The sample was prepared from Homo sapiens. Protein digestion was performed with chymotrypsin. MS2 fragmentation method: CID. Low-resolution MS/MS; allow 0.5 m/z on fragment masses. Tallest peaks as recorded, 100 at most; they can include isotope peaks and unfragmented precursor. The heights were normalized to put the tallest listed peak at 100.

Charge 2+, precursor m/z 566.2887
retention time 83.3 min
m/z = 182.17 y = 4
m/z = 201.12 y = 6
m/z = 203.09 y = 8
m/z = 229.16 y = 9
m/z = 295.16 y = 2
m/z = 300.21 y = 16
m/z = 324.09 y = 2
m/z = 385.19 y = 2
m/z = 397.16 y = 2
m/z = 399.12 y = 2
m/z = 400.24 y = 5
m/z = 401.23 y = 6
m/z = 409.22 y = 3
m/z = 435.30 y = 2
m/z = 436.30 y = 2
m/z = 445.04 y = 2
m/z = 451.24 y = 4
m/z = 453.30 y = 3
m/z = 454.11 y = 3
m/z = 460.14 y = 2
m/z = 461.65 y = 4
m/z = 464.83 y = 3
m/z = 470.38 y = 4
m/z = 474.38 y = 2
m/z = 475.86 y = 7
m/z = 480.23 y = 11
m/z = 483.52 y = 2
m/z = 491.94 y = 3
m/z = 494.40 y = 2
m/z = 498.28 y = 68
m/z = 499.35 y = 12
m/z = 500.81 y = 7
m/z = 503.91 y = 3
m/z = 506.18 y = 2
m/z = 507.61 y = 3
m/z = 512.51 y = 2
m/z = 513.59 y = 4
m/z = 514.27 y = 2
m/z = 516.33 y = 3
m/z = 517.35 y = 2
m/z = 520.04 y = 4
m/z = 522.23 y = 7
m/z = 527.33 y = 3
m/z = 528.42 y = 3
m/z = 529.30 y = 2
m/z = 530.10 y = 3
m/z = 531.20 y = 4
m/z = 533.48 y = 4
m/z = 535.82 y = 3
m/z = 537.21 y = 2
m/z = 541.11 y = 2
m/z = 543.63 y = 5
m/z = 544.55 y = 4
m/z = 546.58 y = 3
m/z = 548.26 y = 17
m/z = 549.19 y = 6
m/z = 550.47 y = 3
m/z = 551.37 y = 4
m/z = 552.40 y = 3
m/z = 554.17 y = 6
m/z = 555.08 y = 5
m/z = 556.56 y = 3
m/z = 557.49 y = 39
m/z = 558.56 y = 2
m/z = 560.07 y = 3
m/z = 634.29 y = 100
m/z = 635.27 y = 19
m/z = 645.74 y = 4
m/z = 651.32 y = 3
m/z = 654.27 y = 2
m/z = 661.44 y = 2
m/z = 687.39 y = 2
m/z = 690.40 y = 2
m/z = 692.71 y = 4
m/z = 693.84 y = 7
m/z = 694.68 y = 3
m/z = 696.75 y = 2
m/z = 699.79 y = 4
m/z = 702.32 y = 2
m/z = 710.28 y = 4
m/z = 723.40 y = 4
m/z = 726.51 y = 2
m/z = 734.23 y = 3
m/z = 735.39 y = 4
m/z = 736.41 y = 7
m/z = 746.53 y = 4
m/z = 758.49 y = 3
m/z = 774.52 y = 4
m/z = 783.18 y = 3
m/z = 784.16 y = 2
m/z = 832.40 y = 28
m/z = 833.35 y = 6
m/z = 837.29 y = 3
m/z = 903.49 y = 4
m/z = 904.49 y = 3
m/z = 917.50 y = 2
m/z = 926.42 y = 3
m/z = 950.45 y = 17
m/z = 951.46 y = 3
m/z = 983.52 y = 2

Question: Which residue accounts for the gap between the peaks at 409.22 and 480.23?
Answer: The match is alanine (A): gap 71.01, residue mass 71.04.

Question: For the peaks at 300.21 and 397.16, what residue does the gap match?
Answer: Observed 96.95, residue mass 97.05, matched to proline (P).

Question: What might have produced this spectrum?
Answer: DLAPTPGANLY (0.99)

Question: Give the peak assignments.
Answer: a2 at 201.12; b2 at 229.16; y2 at 295.16; b3 at 300.21; b4 at 397.16; y3 at 409.22; y4 at 480.23; b5 at 498.28; b5 iso1 at 499.35; y5 at 537.21; parent-H2O++ at 557.49; y6 at 634.29; y6 iso1 at 635.27; b8 at 723.40; y7 at 735.39; y8 at 832.40; y8 iso1 at 833.35; y9 at 903.49; y9 iso1 at 904.49; b10 at 950.45; b10 iso1 at 951.46

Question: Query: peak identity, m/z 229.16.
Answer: m/z 229.16 = b2; the first 2 residues (DL), charge 1+.

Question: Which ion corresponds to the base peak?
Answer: Ion y6 is the peak at m/z 634.29: the last 6 residues (PGANLY), charge 1+.